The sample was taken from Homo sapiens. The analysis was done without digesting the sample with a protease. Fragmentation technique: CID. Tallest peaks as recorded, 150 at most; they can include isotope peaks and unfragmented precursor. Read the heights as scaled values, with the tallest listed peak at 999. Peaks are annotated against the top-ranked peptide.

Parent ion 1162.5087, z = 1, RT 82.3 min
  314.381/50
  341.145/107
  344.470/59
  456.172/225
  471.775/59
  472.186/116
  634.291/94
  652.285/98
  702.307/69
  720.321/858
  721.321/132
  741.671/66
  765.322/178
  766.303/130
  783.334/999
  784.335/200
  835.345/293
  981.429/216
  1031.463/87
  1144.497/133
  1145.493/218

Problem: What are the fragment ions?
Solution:
720.321,y6
835.345,y7 +D
1031.463,y9 +PV
783.334,b7
981.429,b9 +PT
702.307,y6-H2O
765.322,b7-H2O
766.303,b7-NH3
1144.497,parent-H2O
1145.493,parent-NH3
341.145,PNE internal
456.172,DPNE internal
721.321,y6 M+1
784.335,b7 M+1

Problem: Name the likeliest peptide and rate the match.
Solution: MPVDPNEPTY, firm